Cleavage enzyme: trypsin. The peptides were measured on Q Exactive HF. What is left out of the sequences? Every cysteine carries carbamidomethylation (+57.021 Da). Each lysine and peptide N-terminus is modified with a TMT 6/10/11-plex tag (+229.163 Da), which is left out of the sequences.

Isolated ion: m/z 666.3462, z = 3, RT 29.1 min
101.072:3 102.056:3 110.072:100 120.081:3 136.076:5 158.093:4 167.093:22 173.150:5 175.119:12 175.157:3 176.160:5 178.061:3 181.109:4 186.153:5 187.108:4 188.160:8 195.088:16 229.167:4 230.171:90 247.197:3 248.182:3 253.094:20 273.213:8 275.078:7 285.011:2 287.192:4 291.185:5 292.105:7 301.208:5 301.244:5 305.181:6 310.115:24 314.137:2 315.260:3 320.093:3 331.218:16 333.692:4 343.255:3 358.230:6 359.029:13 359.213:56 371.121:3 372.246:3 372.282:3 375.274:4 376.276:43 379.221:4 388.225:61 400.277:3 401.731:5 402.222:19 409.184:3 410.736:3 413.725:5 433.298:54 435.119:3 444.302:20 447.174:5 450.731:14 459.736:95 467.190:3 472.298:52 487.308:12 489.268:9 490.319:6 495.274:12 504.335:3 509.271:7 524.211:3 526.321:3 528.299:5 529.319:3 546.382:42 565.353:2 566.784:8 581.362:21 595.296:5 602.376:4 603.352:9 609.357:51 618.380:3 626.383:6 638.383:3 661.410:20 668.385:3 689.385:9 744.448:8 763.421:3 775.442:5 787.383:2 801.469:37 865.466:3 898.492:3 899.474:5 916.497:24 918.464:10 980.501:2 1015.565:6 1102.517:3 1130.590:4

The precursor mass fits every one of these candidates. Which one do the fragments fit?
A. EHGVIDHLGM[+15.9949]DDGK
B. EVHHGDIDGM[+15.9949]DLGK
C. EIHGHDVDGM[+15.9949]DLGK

C. Matched b and y ion counts: 5 for A, 10 for B and 17 for C.

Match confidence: 99%
Identified fragments: immonium H 110.072 | b6++ 459.736 | cleaved tag 230.171 | b1 359.213 | y2 433.298 | b2 472.298 | b3 609.357 | y1 376.276 | y3 546.382 | y6-CH4SO 801.469 | int(GHD) 310.115 | y7-CH4SO 916.497 | int(HG-CO) 167.093 | a3 581.362 | a2 444.302 | int(HD) 253.094 | y4 661.410 | b5++ 402.222 | int(HG) 195.088 | a1 331.218 | b6-H2O++ 450.731 | b6 918.464 | y5-CH4SO 744.448 | b8++ 566.784 | b7++ 509.271 | y8-CH4SO 1015.565 | b3++ 305.181 | b9++ 595.296 | int(HGHD) 447.174 | y9-CH4SO 1130.590 | b4++ 333.692 | int(HDVD) 467.190 | immonium E 102.056 | y6 865.466 | int(DGM[+15.9949]) 320.093 | int(GHDV) 409.184 | int(DGM[+15.9949]D) 435.119 | y7 980.501